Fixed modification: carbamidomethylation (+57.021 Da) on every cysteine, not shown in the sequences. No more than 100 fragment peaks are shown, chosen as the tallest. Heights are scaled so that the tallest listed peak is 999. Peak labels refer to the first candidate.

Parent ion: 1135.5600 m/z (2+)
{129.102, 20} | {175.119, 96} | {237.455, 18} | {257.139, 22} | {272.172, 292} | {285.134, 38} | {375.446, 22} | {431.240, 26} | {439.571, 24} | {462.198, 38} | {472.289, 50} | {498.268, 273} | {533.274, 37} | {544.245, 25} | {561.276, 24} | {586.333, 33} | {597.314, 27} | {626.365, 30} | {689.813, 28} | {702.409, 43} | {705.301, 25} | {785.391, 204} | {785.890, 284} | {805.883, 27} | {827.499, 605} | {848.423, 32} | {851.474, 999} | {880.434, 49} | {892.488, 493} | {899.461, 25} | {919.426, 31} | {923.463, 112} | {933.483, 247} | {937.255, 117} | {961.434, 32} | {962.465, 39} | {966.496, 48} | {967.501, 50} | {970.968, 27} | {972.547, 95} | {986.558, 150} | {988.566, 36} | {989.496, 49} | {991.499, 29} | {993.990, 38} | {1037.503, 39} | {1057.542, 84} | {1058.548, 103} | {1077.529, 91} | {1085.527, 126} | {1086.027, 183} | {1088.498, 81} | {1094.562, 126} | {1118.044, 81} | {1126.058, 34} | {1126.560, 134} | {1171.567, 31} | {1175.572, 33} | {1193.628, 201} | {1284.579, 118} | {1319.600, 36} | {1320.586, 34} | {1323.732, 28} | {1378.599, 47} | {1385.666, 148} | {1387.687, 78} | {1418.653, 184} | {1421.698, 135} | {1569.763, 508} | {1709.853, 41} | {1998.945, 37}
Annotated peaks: {"175.119": "y1", "272.172": "y2", "462.198": "internal PSGGY", "498.268": "y4", "597.314": "y10^2", "626.365": "y5", "848.423": "b9", "851.474": "y7", "962.465": "b10", "966.496": "y8", "967.501": "y8 iso1", "993.990": "y18^2", "1037.503": "y19^2", "1077.529": "y9-NH3", "1086.027": "y20^2", "1094.562": "y9", "1126.560": "prec-H2O^2", "1193.628": "y10", "1709.853": "y15", "1998.945": "b19"}
Candidate peptides:
- VPSGGYSSINN(+0.98)VQDPQKPEPR [fair]
- VPSGGYSSINNVQDPQKPEPR selected as M+1 [speculative]
A deamidated peptide is hard to tell from a heavier isotope of the unmodified one.
Protein: Endoplasmic reticulum mannosyl-oligosaccharide 1,2-alpha-mannosidase (MAN1B1, Q9UKM7)

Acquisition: Organism of origin: Homo sapiens. Experimental condition: run type: fraction series; strain: HEK293; material: cells; dose: 250 µg peptide; fraction: 05. Protease used: trypsin. Fragmentation by HCD.